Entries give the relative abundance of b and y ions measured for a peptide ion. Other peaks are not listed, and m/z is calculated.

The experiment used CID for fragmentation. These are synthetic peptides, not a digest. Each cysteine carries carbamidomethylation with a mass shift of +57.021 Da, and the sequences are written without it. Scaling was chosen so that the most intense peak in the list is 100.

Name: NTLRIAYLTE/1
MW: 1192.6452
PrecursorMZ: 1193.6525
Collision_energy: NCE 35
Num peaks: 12
485.283 53 b4
525.255 1 y4
596.293 1 y5
598.367 13 b5
669.404 24 b6
709.377 2 y6
832.468 46 b7
865.478 19 y7
945.552 54 b8
978.562 48 y8
1046.599 100 b9
1079.609 19 y9

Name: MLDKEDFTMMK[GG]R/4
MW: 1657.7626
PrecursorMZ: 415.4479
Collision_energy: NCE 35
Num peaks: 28
175.119 4 y1
227.117 2 y4 3+
244.631 1 b4 2+
245.132 6 b2
260.800 4 y5 3+
274.652 4 y3 2+
309.152 3 b5 2+
340.173 9 y4 2+
360.159 4 b3
366.665 3 b6 2+
390.696 6 y5 2+
391.179 4 y8 3+
433.878 6 y9 3+
440.199 2 b7 2+
464.231 6 y6 2+
472.220 54 y10 3+
488.254 3 b4
490.723 25 b8 2+
495.558 3 b11 3+
509.915 100 y11 3+
521.744 3 y7 2+
548.297 19 y3
556.244 3 b9 2+
586.265 1 y8 2+
617.296 2 b5
679.338 8 y4
707.826 3 y10 2+
980.439 1 b8

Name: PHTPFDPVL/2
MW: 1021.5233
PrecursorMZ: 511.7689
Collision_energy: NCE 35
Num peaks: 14
217.113 2 b4 2+
231.170 2 y2
235.119 8 b2
328.223 32 y3
336.167 5 b3
396.687 15 b7 2+
443.250 5 y4
446.222 100 b8 2+
580.288 4 b5
687.371 9 y6
695.315 46 b6
788.419 1 y7
792.367 14 b7
891.436 25 b8